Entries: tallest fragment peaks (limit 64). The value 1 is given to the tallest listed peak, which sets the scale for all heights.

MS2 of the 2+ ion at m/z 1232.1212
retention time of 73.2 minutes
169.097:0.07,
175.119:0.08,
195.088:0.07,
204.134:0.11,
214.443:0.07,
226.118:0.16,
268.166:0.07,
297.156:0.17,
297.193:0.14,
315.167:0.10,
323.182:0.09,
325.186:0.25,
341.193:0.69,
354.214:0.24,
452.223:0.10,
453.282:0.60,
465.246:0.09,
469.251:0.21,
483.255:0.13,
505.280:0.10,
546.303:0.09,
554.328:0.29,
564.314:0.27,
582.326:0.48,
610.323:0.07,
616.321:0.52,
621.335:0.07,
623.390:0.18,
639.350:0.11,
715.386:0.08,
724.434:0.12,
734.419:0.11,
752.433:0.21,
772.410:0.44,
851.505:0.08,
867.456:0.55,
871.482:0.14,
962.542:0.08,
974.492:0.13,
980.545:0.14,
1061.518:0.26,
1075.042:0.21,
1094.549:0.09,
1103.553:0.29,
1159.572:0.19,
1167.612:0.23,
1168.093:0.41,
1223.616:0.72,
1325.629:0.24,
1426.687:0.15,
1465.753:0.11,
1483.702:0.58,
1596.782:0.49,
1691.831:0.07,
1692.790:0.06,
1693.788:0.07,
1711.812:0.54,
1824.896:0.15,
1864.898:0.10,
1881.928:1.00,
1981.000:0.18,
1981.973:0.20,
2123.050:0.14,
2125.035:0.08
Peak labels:
204.134 y2 +GK
341.193 y3 +H
469.251 y4 +Q
616.321 y5 +F
715.386 y6 +V
772.410 y7 +G
871.482 y8 +V
974.492 y9 +C
1061.518 y10 +S
1325.629 y12 +TY
1426.687 y13 +T
1483.702 y14 +G
1596.782 y15 +L
1711.812 y16 +D
1824.896 y17 +I
1881.928 y18 +G
1981.000 y19 +V
1075.042 y21^2+ +PA
1103.553 y22^2+ +G
1167.612 y23^2+ +K
315.167 b3 +(ac)-SKG
483.255 b5 +PA
582.326 b6 +V
639.350 b7 +G
752.433 b8 +I
867.456 b9 +D
980.545 b10 +L
1691.831 b17
2123.050 b21
323.182 y3-18
452.223 y4-17
1693.788 y16-18
1864.898 y18-17
1094.549 y22-18^2+
297.156 b3-18
465.246 b5-18
564.314 b6-18
621.335 b7-18
734.419 b8-18
962.542 b10-18
554.328 a6
724.434 a8
1223.616 precursor-17^2+
169.097 int(PA)
195.088 int(HG)
226.118 int(GPA)
268.166 int(PAV)
325.186 int(GPAV)
354.214 int(KGPA)
Top hit: (ac)-SKGPAVGIDLGTTYSCVGVFQHGK - 99%
Calculated monoisotopic mass: 2462.2264 Da
Share of listed intensity explained: 83%
Bond coverage: 20 of 23
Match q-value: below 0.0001
Protein match: Heat shock cognate 71 kDa protein (Hspa8, P63017)
Protein positions: 2-25
Neutral mass: 2462.228 Da
Order not fixed by the main ion series: P4-A5, T13-Y14, G23-K24

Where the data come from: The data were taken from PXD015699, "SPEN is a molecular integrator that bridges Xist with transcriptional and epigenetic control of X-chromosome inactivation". Organism(s): Mus musculus. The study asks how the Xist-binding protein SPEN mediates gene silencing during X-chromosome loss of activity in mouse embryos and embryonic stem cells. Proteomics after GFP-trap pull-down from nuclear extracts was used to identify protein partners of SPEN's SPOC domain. Sample details: material: nuclear extract; extract: GFP-trap immunoprecipitate. Proteins were proteolysed with trypsin. Which instrument and fragmentation? Q Exactive HF-X and HCD.